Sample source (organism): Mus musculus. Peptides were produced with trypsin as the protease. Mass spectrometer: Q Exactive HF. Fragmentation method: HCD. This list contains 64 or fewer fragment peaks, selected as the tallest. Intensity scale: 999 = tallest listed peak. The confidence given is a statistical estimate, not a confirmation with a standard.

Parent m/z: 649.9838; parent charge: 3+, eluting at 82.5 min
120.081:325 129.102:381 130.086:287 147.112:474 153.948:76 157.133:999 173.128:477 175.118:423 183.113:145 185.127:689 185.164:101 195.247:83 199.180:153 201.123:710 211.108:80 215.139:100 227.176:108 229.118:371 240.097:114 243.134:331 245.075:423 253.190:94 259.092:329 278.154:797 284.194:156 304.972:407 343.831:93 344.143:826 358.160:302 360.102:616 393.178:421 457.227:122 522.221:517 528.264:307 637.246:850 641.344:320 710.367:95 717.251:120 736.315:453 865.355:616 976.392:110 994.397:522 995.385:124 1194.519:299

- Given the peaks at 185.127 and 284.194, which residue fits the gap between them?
  It works out to 99.067, which fits valine (V) (residue mass 99.068).

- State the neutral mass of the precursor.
  1946.930 Da; that is (m/z − 1.00728) times 3.

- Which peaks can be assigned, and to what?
  147.112 = y1 +K, 278.154 = y2 +M, 393.178 = y3 +D, 522.221 = y4 +E, 637.246 = y5 +D, 736.315 = y6 +V, 865.355 = y7 +E, 994.397 = y8 +E, 1194.519 = y10 +SL, 185.127 = b2 +AL, 284.194 = b3 +V, 528.264 = b5 +ED, 641.344 = b6 +I, 129.102 = y1-H2O, 130.086 = y1-NH3, 976.392 = y8-H2O, 157.133 = a2, 173.128 = internal IS-CO, 183.113 = internal IS-H2O, 199.180 = internal II-CO, 201.123 = internal IS, 211.108 = internal VE-H2O, 215.139 = internal LE-CO, 227.176 = internal II, 229.118 = internal VE, 243.134 = internal LE, 245.075 = internal ED, 259.092 = internal EE, 344.143 = internal VED, 358.160 = internal EDI, 360.102 = internal DED, 457.227 = internal LVED

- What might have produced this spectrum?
  ALVEDIISLEEVDEDMK
How sure: 0.99

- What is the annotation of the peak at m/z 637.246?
  At m/z 637.246: y5, corresponding to the last 5 residues (DEDMK), charge 1+.

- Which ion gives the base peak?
  What appears at m/z 157.133 is a2, namely the first 2 residues (AL), charge 1+, minus CO.

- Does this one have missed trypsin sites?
  No missed sites.

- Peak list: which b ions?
  b2, b3, b5 and b6.